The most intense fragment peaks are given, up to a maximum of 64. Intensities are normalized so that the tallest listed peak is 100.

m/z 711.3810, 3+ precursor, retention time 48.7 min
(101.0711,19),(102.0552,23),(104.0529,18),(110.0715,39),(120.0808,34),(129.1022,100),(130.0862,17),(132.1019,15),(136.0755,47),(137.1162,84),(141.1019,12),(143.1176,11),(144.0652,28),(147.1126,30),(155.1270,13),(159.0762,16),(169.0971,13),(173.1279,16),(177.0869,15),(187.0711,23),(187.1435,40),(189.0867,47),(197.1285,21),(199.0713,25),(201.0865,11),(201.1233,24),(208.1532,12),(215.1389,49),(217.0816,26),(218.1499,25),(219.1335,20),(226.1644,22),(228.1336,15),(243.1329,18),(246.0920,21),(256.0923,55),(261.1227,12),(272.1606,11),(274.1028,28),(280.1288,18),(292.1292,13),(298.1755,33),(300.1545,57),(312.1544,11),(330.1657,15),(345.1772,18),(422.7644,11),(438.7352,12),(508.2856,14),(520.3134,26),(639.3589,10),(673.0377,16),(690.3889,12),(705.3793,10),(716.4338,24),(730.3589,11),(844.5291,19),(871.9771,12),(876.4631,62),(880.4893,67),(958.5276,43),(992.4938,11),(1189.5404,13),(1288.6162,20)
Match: DTGVGMTREELVKNLGTIAK
Chance of being right: 0.90
Mods: none
Molecular formula: C90H158N26O31S
Calculated mass: 2131.1307 Da
Precursor error: -4.5 ppm
Intensity explained: 42%
Bonds covered: 9 of 19
Species: Homo sapiens
Stretches of unproven order: G5-L11, N14-I18
Labelled peaks: 102.0552 -> immonium E, 104.0529 -> immonium M, 129.1022 -> y1-H2O, 130.0862 -> y1-NH3, 147.1126 -> y1, 189.0867 -> a2, 199.0713 -> b2-H2O, 201.1233 -> y2-NH3, 217.0816 -> b2, 218.1499 -> y2, 256.0923 -> b3-H2O, 272.1606 -> LGT internal, 274.1028 -> b3, 422.7644 -> y8++, 639.3589 -> y18+++, 673.0377 -> y19+++, 705.3793 -> prec-H2O+++, 716.4338 -> y7, 844.5291 -> y8, 871.9771 -> y16-NH3++, 880.4893 -> y16++, 958.5276 -> y18++, 1189.5404 -> b11, 1288.6162 -> b12

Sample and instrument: The sample was sourced from Homo sapiens. SILAC-labelled cell lysates mixed, limited proteolysis with proteinase K followed by trypsin (double digestion) or trypsin only (single digestion); bottom-up LC-MS/MS on a Q Exactive, three technical injections per biological replicate. Sample details: material: cell lysate; method: SILAC, Q Exactive; silac pair: MCF-10A vs MCF-7. The experiment used HCD for fragmentation.